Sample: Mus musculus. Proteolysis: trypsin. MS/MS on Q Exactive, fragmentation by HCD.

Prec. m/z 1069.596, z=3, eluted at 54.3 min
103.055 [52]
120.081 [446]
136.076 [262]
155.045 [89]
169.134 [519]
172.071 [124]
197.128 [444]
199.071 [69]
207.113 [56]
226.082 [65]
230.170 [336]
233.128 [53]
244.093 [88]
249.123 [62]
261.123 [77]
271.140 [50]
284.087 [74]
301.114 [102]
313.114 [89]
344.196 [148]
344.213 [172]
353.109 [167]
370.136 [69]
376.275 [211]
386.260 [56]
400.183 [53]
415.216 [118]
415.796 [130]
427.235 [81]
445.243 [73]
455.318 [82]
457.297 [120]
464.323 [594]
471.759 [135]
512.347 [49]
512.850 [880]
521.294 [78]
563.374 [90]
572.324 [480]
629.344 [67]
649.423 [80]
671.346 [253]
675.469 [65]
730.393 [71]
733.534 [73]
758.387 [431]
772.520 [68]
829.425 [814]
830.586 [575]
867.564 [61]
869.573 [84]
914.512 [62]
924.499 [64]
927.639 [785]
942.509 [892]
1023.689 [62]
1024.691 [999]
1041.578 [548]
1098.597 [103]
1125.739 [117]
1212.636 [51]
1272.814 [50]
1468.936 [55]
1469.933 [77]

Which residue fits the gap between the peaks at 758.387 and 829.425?
A difference of 71.038 is observed; it matches alanine (A), residue mass 71.037.

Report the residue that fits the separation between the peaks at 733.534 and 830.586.
Gap: 97.052 | Match: proline (P) | Residue mass: 97.053

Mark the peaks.
120.081 is immonium F; 136.076 is immonium Y; 169.134 is PV-28 internal; 172.071 is GN internal; 197.128 is PV internal; 226.082 is NE-18 internal; 230.170 is cleaved tag; 233.128 is YP-28 internal; 244.093 is NE internal; 249.123 is FT internal; 261.123 is YP internal; 271.140 is VGN internal; 301.114 is GNE internal; 344.196 is PVF internal; 344.213 is b1; 376.275 is y1; 400.183 is VGNE internal; 415.796 is y3^2+; 445.243 is PVFT internal; 455.318 is PK(tmt) internal; 457.297 is b2; 464.323 is y4^2+; 512.850 is y5^2+; 563.374 is y6^2+; 572.324 is b3; 629.344 is b4; 649.423 is PPPK(tmt) internal; 730.393 is a5; 733.534 is y2; 758.387 is b5; 829.425 is b6; 830.586 is y3; 914.512 is a7; 924.499 is b7-18; 927.639 is y4; 942.509 is b7; 1024.691 is y5; 1041.578 is b8; 1098.597 is b9; 1125.739 is y6; 1212.636 is b10; 1272.814 is y7; 1468.936 is y9; 1469.933 is y9 13C

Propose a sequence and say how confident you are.
* (tmt)-NIDGEALVGNESFYPVFTPPPK(tmt)K(tmt) (very strong, 99%)

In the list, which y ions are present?
y1, y2, y3, y4, y5, y6, y7 and y9.

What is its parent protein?
AMP deaminase 1 (Ampd1, Q3V1D3), residues 166 to 188.

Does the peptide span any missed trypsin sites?
Yes, 1: after K22.